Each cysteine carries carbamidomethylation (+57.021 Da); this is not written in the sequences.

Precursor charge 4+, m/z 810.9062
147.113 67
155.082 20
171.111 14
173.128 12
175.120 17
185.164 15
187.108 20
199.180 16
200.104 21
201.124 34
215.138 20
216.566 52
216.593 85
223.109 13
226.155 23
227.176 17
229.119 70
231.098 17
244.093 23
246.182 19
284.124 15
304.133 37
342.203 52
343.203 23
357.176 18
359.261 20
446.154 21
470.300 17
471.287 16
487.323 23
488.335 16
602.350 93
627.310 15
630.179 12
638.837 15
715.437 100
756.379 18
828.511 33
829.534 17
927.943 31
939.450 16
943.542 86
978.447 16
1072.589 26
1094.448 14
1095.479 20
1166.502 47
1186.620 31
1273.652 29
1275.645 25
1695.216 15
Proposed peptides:
#1 TDKPRPEDKDDLDVTELSNEDLLDQLVK: 0.90
PTMs: none
Chemical formula: C137H226N36O54
Calculated monoisotopic mass: 3239.6045 Da
Error: -2.7 ppm
Cleavages seen: 13 of 27
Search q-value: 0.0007
Precursor neutral mass: 3239.596 Da
Peak assignments: 147.11 y1+, 246.18 y2+, 359.26 y3+, 487.32 y4+, 602.35 y5+, 715.44 y6+, 828.51 y7+, 943.54 y8+, 1072.59 y9+, 1186.62 y10+, 1273.65 y11+, 939.45 b8+, 927.94 b16++, 470.30 y4-NH3+, 342.20 internal-DLL, 357.18 internal-LDQ, 446.15 internal-SNED

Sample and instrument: Derived from Bos taurus. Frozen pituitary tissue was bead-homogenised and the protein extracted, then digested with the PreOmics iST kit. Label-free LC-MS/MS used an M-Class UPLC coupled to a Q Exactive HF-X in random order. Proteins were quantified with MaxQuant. The sample: material: anterior pituitary; time: 21 weeks of age. The enzyme used for digestion was trypsin. Peptide fragmentation: HCD.